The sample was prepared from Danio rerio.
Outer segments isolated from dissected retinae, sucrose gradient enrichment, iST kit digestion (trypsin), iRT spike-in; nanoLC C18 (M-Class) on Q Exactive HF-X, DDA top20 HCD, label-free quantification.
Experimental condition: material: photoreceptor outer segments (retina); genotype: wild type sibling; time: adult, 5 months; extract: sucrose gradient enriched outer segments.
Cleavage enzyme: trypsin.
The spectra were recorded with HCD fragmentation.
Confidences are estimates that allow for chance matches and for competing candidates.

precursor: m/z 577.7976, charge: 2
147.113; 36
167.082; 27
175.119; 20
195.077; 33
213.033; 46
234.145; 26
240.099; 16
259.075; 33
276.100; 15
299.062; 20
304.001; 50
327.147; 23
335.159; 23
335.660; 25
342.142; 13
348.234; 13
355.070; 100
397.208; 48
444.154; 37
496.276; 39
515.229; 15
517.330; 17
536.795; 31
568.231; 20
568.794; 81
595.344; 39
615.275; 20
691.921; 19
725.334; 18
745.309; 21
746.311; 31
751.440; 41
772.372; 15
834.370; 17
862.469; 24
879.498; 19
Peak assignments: 147.113 (y(1)) | 259.075 (b(2)-17) | 276.100 (b(2)) | 397.208 (y(3)) | 444.154 (b(4)-17) | 496.276 (y(4)) | 568.794 (prec-18^2+) | 595.344 (y(5)) | 751.440 (y(7)) | 862.469 (y(8)-17) | 879.498 (y(8))
Sequence: QM[Oxidation]QGVVVSYK (almost certain, 99%)
PTMs: oxidation on M2
Molecular formula: C50H83N13O16S
Calculated monoisotopic mass: 1153.5801 Da
Share of listed intensity explained: 38%
Bonds covered: 6 of 9
Protein's organism: Danio rerio
Neutral mass: 1153.581 Da
Stretches of unproven order: Q1-M2, G4-V5, S8-Y9